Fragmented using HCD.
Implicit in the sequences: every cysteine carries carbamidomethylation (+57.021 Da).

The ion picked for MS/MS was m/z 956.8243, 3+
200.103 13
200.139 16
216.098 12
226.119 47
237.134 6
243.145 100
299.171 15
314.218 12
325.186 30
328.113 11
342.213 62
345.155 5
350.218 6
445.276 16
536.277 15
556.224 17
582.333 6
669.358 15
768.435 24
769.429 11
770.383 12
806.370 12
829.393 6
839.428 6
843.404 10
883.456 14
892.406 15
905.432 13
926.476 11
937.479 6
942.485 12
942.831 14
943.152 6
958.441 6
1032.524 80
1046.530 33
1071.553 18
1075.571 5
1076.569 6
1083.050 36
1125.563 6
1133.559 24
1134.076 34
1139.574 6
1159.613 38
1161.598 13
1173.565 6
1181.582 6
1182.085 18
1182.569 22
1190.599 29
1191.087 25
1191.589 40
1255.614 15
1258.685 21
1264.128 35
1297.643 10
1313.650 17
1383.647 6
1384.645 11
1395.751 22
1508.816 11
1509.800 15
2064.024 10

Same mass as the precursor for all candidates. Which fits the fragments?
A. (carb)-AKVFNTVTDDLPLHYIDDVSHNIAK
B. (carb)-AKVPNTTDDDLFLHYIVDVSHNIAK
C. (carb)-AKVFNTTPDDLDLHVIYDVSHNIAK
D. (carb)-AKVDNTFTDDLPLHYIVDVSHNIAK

(carb)-AKVFNTTPDDLDLHVIYDVSHNIAK, listed as C.

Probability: 98%
Marked peaks:
445.276 → y4
582.333 → y5 +H
669.358 → y6 +S
768.435 → y7 +V
883.456 → y8 +D
1046.530 → y9 +Y
1159.613 → y10 +I
1258.685 → y11 +V
1395.751 → y12 +H
1508.816 → y13 +L
926.476 → y16^2 +DLD
2064.024 → y18 +PD
1032.524 → y18^2
1083.050 → y19^2 +T
1133.559 → y20^2 +T
1190.599 → y21^2 +N
1264.128 → y22^2 +F
1313.650 → y23^2 +V
243.145 → b2 +(carb)-AK
342.213 → b3 +V
200.139 → y2-H2O
1181.582 → y21-H2O^2
1182.085 → y21-NH3^2
1255.614 → y22-NH3^2
226.119 → b2-NH3
325.186 → b3-NH3
314.218 → a3
216.098 → internal NT
237.134 → internal HV
299.171 → internal NIA
328.113 → internal PDD
350.218 → internal LHV
556.224 → internal PDDLD